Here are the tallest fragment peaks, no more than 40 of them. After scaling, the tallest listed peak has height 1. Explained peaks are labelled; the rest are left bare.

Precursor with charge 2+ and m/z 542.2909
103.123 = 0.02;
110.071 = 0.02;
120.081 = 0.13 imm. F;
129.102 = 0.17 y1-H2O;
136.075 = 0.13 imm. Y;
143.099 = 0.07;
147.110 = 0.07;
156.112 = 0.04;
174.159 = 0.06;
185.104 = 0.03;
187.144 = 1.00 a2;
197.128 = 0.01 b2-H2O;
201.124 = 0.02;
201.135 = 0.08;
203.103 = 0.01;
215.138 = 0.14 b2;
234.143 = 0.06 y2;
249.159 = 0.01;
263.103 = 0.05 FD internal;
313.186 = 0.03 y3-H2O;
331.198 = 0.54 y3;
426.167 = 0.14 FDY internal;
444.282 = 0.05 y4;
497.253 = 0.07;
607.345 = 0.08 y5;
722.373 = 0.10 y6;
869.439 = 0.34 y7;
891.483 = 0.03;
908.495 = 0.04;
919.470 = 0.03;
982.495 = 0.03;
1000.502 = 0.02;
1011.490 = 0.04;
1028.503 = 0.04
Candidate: TIFDYLPSK
Probability correct: 0.99
Modifications: none; Chemical formula: C52H78N10O15; Monoisotopic mass: 1082.5648 Da; Precursor error: +2.2 ppm; Intensity explained: 80%; Bonds covered: 6 of 8; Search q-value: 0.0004; Measured neutral mass: 1082.567 Da

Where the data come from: Proteolysis was carried out with trypsin.